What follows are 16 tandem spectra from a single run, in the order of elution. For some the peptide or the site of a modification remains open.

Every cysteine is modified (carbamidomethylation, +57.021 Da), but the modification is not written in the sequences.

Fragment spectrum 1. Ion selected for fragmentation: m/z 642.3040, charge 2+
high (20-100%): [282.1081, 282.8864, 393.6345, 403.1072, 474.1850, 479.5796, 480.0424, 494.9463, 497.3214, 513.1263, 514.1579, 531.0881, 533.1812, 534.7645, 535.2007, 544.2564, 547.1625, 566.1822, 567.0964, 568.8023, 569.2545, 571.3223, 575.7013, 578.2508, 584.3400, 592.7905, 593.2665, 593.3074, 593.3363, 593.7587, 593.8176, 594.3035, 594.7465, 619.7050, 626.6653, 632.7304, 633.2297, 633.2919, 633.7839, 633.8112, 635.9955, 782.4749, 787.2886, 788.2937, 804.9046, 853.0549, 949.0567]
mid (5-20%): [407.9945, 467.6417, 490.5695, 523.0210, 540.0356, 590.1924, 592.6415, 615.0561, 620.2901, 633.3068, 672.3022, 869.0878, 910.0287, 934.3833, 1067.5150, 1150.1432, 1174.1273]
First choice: ESTSSKS[+79.9663]PPRK (leaning); ESTSS[+79.9663]KSPPRK (doubtful); ESTS[+79.9663]SKSPPRK (doubtful)
Labelled peaks for the first candidate:
474.1850	b(5)-H2O
497.3214	y(4)
569.2545	b(10)++
620.2901	b(6)
787.2886	b(7)

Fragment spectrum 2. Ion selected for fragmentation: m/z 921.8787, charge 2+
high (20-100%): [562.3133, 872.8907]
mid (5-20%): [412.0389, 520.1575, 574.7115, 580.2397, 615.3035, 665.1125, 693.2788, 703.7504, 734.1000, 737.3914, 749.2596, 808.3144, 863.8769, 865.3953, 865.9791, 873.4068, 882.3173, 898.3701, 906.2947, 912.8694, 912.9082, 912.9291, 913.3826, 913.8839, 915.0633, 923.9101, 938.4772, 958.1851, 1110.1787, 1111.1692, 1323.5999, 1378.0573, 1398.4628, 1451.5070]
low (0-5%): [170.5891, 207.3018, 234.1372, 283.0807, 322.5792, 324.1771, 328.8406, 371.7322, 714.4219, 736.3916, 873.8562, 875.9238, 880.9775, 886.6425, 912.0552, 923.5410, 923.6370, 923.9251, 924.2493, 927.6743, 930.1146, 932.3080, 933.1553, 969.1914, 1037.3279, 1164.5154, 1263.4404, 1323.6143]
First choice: HS[+79.9663]AGSGAEESNSSSTVQK (tentative); HSAGS[+79.9663]GAEESNSSSTVQK (doubtful)
Labelled peaks for the first candidate:
520.1575	b(5)
562.3133	y(5)
736.3916	y(7)
808.3144	b(9)-H3PO4
872.8907	precursor-H3PO4++
906.2947	b(9)
912.8694	precursor-H2O++
913.3826	precursor-NH3++
913.8839	precursor-NH3++ 13C
1263.4404	b(13)-H2O
1323.5999	y(13)
1451.5070	b(15)-H2O

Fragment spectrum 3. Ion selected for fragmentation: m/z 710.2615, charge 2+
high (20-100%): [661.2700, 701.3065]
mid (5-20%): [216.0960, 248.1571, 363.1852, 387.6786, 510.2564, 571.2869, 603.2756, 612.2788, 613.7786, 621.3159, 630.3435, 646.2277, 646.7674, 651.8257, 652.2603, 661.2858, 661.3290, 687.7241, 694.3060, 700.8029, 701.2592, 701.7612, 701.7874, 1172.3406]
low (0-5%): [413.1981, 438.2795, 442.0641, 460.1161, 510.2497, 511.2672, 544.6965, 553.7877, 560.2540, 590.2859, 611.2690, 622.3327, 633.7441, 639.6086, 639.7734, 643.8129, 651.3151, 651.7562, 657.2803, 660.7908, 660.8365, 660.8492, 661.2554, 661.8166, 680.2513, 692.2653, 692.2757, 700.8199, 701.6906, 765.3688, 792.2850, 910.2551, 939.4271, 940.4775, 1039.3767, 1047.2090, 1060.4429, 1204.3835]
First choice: KSS[+79.9663]TSGS[+79.9663]DFDTK (doubtful); KSSTS[+79.9663]GS[+79.9663]DFDTK (doubtful); KS[+79.9663]STSGS[+79.9663]DFDTK (doubtful); KSST[+79.9663]SGS[+79.9663]DFDTK (doubtful)
Labelled peaks for the first candidate:
248.1571	y(2)
363.1852	y(3)
510.2564	y(4)
661.2700	precursor-H3PO4++
694.3060	y(6)-H3PO4
701.2592	precursor-H2O++
701.7612	precursor-H2O++ 13C
792.2850	y(6)
910.2551	b(8)
1172.3406	b(10)
1204.3835	y(10)

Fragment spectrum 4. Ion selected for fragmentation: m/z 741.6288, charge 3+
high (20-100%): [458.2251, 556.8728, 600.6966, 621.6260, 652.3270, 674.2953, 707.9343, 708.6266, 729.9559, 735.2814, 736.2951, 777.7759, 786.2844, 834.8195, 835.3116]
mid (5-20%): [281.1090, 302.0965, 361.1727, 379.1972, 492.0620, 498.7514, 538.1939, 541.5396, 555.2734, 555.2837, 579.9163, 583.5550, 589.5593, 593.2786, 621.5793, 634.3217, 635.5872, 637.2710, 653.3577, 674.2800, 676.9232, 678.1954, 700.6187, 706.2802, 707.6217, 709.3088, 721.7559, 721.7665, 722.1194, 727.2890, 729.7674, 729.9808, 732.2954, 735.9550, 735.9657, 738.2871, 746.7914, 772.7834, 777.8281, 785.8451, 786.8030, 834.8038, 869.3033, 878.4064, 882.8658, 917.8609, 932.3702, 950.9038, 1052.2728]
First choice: DHMNASAQGHS[+79.9663]PEEPPPPSSA (leaning); DHMNAS[+79.9663]AQGHSPEEPPPPSSA (doubtful)
Labelled peaks for the first candidate:
361.1727	y(4)
379.1972	PPPS internal
458.2251	y(5)
555.2734	y(6)
634.3217	y(7)-H2O
652.3270	y(7)
721.7665	b(13)++
727.2890	b(7)
735.9550	precursor-NH3+++
736.2951	precursor-NH3+++ 13C
777.7759	b(14)-NH3++
786.2844	b(14)++
834.8038	b(15)++
835.3116	b(15)++ 13C
882.8658	b(17)-H3PO4++

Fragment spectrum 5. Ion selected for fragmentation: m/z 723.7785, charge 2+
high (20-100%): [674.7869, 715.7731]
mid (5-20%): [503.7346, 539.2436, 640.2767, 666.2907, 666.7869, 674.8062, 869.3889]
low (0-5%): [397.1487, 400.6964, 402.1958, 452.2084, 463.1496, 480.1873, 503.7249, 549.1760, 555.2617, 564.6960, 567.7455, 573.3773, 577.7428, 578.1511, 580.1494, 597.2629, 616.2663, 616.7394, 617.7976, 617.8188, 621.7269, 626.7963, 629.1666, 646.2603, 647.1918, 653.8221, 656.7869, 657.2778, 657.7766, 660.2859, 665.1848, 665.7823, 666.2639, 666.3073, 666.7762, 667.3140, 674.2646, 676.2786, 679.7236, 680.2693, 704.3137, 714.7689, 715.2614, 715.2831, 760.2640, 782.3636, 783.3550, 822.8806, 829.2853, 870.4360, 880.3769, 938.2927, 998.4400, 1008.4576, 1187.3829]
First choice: S[+79.9663]SDAHSSWYNGR (confident)
Labelled peaks:
480.1873	b(5)-H3PO4
503.7249	y(8)++
539.2436	y(9)++
578.1511	b(5)
640.2767	y(11)++
647.1918	b(6)-H2O
665.1848	b(6)
674.7869	precursor-H3PO4++
714.7689	precursor-H2O++
715.2614	precursor-NH3++
782.3636	y(6)
869.3889	y(7)
938.2927	b(8)

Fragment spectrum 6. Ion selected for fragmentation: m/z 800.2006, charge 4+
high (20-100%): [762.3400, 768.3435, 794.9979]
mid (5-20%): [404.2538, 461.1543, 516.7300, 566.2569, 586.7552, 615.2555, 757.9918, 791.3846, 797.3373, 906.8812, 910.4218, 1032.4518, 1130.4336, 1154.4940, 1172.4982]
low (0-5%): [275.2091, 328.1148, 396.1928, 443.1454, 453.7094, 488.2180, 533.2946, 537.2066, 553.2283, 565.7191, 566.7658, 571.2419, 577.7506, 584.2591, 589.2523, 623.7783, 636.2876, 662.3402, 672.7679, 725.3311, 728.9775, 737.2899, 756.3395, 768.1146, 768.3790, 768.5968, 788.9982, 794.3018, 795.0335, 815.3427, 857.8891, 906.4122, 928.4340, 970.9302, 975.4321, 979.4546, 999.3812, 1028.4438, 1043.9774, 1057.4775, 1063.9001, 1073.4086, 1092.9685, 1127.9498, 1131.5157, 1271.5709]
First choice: EGNLPLLIAPALAAVLLAALAAVGAAY[+79.9663]CVRR (tentative)
Labelled peaks:
396.1928	b(4)-H2O
488.2180	y(7)++
516.7300	y(8)++
566.2569	y(9)++
975.4321	y(7)
1032.4518	y(8)
1131.5157	y(9)

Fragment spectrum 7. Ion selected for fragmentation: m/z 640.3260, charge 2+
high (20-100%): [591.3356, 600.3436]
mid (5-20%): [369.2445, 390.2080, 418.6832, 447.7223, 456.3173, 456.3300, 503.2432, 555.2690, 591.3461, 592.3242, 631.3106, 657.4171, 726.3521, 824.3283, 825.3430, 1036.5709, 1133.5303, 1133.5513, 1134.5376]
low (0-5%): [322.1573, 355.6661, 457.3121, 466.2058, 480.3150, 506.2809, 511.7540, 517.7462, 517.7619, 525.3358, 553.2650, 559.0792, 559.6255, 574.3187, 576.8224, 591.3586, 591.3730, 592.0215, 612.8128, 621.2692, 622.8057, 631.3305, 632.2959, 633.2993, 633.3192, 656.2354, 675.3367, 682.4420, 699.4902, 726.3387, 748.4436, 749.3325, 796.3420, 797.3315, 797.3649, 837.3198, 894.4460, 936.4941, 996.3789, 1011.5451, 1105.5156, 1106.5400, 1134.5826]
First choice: GISQDRS[+79.9663]PLVK (confident)
Labelled peaks:
390.2080	y(6)++
447.7223	y(7)++
456.3173	y(4)
503.2432	y(8)-NH3++
506.2809	y(9)-H3PO4++
511.7540	y(8)++
525.3358	y(5)-H3PO4
555.2690	y(9)++
591.3356	precursor-H3PO4++
631.3106	precursor-H2O++
726.3521	b(7)-H3PO4
824.3283	b(7)
894.4460	y(7)
936.4941	b(9)-H3PO4
1011.5451	y(9)-H3PO4
1133.5303	b(10)
1134.5376	b(10) 13C

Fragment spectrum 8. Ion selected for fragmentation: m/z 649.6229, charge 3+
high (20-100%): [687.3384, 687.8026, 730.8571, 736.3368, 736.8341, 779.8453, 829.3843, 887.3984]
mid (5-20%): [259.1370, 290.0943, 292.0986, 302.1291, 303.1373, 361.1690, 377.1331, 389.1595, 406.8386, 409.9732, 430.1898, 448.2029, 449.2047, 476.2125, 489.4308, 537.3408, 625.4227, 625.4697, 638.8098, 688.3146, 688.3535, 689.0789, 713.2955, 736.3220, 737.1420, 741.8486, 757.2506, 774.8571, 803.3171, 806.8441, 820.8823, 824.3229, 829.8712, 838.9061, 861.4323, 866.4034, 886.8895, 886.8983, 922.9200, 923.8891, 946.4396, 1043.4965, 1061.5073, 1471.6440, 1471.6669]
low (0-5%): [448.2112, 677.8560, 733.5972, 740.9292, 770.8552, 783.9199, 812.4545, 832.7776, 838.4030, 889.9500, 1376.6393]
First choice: SSDVSPPLGQHETGGS[+79.9663]PSK (tentative); SSDVSPPLGQHETGGSPS[+79.9663]K (doubtful); SSDVSPPLGQHET[+79.9663]GGSPSK (doubtful)
Labelled peaks for the first candidate:
290.0943	b(3)
389.1595	b(4)
638.8098	y(13)-H3PO4++
687.3384	y(14)-H3PO4++
687.8026	y(13)++
688.3146	b(14)-NH3++
713.2955	y(7)
730.8571	y(15)-H3PO4++
736.3368	y(14)++
770.8552	y(15)-H2O++
779.8453	y(15)++
820.8823	y(16)-NH3++
824.3229	y(8)-H2O
829.3843	y(16)++
886.8983	y(17)++
1471.6669	y(14)

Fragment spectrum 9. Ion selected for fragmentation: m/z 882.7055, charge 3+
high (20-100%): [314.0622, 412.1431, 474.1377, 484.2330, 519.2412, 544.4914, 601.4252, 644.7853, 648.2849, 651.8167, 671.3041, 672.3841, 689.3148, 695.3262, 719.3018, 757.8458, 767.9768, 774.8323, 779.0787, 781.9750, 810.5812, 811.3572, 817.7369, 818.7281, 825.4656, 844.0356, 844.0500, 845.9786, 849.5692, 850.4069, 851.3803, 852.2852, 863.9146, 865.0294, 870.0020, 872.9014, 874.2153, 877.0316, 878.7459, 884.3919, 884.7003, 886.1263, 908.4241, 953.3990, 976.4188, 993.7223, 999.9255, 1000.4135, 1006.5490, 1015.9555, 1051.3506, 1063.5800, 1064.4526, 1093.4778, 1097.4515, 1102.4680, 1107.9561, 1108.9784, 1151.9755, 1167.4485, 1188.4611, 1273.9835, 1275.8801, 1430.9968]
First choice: GSSLSSESS[+79.9663]PVSSPATNHSS[+79.9663]PASTPK (doubtful); GSSLSSESS[+79.9663]PVSSPATNHS[+79.9663]SPASTPK (doubtful); GSSLSSESS[+79.9663]PVSS[+79.9663]PATNHSSPASTPK (doubtful)
Labelled peaks for the first candidate:
519.2412	b(6)
648.2849	b(7)
774.8323	y(15)++
872.9014	y(17)++
877.0316	precursor-NH3+++
999.9255	y(19)++
1064.4526	y(20)++
1102.4680	b(23)-H3PO4++
1107.9561	y(21)++
1167.4485	b(12)-H2O

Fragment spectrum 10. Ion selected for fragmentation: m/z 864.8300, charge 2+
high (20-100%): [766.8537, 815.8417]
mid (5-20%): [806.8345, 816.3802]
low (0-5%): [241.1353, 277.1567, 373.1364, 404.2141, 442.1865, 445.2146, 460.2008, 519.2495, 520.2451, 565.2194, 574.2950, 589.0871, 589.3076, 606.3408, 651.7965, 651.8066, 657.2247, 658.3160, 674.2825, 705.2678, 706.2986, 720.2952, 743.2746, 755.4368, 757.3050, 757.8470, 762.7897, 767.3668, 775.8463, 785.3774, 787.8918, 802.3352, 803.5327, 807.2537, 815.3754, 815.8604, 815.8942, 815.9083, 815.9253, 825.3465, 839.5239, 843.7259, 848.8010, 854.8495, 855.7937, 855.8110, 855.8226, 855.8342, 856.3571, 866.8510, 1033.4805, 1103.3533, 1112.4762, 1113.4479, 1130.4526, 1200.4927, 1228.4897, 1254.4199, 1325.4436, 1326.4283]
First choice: GFDRLS[+79.9663]TEGS[+79.9663]DQEK (tentative); GFDRLS[+79.9663]T[+79.9663]EGSDQEK (doubtful); GFDRLST[+79.9663]EGS[+79.9663]DQEK (doubtful)
Labelled peaks for the first candidate:
373.1364	DQE internal
404.2141	y(3)
519.2495	y(4)
589.3076	b(5)
705.2678	y(11)++
743.2746	y(6)
762.7897	y(12)++
815.8417	precursor-H3PO4++
855.8226	precursor-H2O++
1325.4436	b(11)

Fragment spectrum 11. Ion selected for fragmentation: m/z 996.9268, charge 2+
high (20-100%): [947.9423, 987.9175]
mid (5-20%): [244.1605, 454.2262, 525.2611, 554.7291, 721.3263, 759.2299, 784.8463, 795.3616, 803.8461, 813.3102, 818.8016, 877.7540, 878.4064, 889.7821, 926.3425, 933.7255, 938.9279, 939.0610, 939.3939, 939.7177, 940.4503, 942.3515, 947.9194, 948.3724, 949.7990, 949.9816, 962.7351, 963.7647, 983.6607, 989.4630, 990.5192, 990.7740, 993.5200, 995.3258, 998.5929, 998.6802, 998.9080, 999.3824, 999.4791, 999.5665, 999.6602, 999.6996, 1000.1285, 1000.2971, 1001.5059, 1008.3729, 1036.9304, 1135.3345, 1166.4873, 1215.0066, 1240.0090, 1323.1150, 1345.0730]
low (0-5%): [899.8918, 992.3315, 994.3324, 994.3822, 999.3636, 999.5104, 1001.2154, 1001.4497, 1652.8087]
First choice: T[+79.9663]ASETRSEGSEYEEIPK (tentative); TAS[+79.9663]ETRSEGSEYEEIPK (doubtful); TASETRS[+79.9663]EGSEYEEIPK (doubtful); TASET[+79.9663]RSEGSEYEEIPK (doubtful)
Labelled peaks for the first candidate:
813.3102	b(7)
818.8016	b(14)++
942.3515	b(8)
947.9423	precursor-H3PO4++
987.9175	precursor-H2O++
999.3824	b(9)

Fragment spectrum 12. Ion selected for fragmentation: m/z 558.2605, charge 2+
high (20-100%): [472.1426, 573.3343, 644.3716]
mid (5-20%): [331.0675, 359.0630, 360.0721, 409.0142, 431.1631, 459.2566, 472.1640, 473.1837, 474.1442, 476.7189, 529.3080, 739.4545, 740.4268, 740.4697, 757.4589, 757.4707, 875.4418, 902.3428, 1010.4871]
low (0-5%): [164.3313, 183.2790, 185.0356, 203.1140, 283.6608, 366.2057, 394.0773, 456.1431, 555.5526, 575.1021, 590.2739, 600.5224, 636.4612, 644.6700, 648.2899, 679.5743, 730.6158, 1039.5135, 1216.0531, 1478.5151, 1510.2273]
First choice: DY[+79.9663]LAPTTVR (fairly confident)
Labelled peaks:
331.0675	a(2)
359.0630	b(2)
459.2566	y(4)-NH3
472.1426	b(3)
573.3343	y(5)
644.3716	y(6)
740.4268	y(7)-NH3
757.4589	y(7)

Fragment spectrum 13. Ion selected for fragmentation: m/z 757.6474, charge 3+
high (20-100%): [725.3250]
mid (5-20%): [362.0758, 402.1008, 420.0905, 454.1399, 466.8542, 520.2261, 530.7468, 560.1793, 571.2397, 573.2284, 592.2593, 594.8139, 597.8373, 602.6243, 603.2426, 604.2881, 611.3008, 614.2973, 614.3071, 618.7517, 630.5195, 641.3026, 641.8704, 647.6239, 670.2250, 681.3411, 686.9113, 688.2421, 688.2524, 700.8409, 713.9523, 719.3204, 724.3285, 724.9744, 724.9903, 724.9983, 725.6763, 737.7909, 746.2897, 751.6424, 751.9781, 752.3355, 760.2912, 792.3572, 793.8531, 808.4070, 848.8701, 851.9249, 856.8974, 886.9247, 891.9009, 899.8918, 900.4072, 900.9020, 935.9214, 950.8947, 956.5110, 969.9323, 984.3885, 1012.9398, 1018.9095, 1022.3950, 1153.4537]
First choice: SFS[+79.9663]ASQSTDREGAS[+79.9663]PVTEVR (tentative); SFSAS[+79.9663]QSTDREGAS[+79.9663]PVTEVR (doubtful); SFS[+79.9663]ASQSTDREGASPVT[+79.9663]EVR (doubtful)
Labelled peaks for the first candidate:
402.1008	b(3)
560.1793	b(5)
670.2250	b(6)-H2O
688.2421	b(6)
724.9903	precursor-H3PO4+++
751.6424	precursor-H2O+++
751.9781	precursor-NH3+++
792.3572	y(14)++
899.8918	y(16)++
969.9323	y(18)-H3PO4++
1018.9095	y(18)++

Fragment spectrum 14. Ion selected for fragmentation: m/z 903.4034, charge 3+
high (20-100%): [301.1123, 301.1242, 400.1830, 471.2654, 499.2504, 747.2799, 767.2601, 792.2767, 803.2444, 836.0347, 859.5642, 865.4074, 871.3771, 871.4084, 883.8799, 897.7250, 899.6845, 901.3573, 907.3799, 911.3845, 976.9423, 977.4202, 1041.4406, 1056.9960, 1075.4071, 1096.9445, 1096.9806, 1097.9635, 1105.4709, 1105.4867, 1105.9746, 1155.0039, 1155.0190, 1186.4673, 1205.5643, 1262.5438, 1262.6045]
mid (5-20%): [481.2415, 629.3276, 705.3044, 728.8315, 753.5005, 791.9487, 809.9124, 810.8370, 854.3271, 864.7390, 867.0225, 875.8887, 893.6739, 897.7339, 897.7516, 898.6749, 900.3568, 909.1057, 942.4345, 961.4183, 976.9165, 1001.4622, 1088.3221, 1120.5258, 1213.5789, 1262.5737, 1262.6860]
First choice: GQDVVQEWQETS[+79.9663]PTREEPAGEQK (leaning); GQDVVQEWQETSPT[+79.9663]REEPAGEQK (doubtful); GQDVVQEWQET[+79.9663]SPTREEPAGEQK (doubtful)
Labelled peaks for the first candidate:
301.1123	b(3)
400.1830	b(4)
481.2415	b(5)-H2O
499.2504	b(5)
629.3276	y(6)
810.8370	y(14)-H2O++
883.8799	y(15)++
897.7250	precursor-NH3+++
911.3845	b(15)++
942.4345	b(8)
976.9165	y(16)++
1041.4406	y(17)++
1096.9445	y(18)-NH3++
1105.4709	y(18)++
1155.0039	y(19)++

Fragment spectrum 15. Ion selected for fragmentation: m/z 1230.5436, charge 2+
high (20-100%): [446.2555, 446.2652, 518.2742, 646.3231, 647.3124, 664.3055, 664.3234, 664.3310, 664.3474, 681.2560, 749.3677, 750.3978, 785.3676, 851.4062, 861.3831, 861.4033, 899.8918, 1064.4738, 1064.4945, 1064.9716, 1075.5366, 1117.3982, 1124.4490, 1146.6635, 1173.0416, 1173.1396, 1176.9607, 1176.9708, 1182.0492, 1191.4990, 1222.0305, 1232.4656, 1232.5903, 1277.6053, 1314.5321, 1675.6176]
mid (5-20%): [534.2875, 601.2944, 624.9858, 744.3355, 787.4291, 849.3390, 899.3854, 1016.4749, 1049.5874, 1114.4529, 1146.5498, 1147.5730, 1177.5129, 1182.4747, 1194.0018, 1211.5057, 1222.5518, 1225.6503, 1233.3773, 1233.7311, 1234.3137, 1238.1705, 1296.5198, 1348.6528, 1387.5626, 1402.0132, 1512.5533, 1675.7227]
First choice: SLFTSQPS[+79.9663]GEAEAPQTTDSPTTK (leaning); S[+79.9663]LFTSQPSGEAEAPQTTDSPTTK (doubtful)
Labelled peaks for the first candidate:
446.2652	y(4)
646.3231	b(6)-H2O
647.3124	b(6)-NH3
664.3310	b(6)
749.3677	y(7)
1016.4749	b(10)-H3PO4
1075.5366	y(10)
1114.4529	b(10)
1146.5498	y(11)
1222.0305	precursor-NH3++
1296.5198	b(12)-H2O
1314.5321	b(12)

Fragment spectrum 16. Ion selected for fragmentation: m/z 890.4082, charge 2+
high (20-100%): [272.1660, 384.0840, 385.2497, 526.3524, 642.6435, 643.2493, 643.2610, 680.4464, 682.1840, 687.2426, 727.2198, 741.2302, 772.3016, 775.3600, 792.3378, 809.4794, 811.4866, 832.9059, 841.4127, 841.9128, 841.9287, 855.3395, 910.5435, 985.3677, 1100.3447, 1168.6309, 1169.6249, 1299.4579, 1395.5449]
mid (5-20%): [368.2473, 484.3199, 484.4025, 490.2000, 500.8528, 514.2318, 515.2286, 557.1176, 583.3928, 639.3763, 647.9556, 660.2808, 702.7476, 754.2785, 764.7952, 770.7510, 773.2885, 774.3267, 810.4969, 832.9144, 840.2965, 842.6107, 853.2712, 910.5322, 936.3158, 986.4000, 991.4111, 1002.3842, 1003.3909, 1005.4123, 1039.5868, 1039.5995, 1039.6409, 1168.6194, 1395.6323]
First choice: S[+79.9663]ESDLEETEPVVIPR (tentative); SES[+79.9663]DLEETEPVVIPR (doubtful)
Labelled peaks for the first candidate:
384.0840	b(3)
385.2497	y(3)
484.3199	y(4)
583.3928	y(5)
643.2610	b(6)-H3PO4
680.4464	y(6)
741.2302	b(6)
772.3016	b(7)-H3PO4
809.4794	y(7)
841.4127	precursor-H3PO4++
841.9128	precursor-H3PO4++ 13C
910.5322	y(8)
1002.3842	b(9)-H3PO4
1003.3909	b(9)-H3PO4 13C
1039.5868	y(9)
1100.3447	b(9)
1168.6194	y(10)
1395.5449	b(12)

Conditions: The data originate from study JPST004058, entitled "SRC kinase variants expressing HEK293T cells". Organism of origin: Homo sapiens. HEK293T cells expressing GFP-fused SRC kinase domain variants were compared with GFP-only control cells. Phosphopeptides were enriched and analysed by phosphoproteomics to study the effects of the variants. Sample conditions: strain: HEK293T; material: cell lysate; extract: TiO2 phosphopeptide enrichment. The proteins underwent trypsin digestion.